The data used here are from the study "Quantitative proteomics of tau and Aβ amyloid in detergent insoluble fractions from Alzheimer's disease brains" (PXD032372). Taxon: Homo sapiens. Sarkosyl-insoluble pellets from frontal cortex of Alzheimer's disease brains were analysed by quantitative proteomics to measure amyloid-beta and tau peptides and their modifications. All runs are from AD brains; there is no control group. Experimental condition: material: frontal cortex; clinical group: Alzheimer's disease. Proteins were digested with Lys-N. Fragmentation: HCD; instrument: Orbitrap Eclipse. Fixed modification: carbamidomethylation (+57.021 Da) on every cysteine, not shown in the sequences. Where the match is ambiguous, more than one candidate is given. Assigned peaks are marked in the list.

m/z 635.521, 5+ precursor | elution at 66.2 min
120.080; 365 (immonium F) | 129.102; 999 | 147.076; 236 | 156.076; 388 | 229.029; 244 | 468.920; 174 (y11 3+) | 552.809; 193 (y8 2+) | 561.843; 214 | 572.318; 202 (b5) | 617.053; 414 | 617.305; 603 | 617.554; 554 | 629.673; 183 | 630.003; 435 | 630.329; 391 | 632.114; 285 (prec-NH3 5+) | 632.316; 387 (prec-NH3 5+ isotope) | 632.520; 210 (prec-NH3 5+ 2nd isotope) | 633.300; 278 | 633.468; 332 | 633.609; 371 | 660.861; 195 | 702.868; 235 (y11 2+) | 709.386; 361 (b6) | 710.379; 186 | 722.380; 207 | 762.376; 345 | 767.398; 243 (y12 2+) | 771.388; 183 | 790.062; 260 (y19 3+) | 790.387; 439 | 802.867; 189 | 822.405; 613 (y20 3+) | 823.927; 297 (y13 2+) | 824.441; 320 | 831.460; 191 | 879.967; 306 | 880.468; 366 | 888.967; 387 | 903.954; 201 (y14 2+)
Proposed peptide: KCGILHPGEDFLCLEGKDFNRRIRNE (confidence 90%)
PTMs: only the fixed ones | Calculated monoisotopic mass: 3172.5659 Da | Matched intensity: 31% | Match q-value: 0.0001 | Source protein: Plasma membrane calcium-transporting ATPase 1 (ATP2B1, P20020) | Species: Homo sapiens | Precursor neutral mass: 3172.569 Da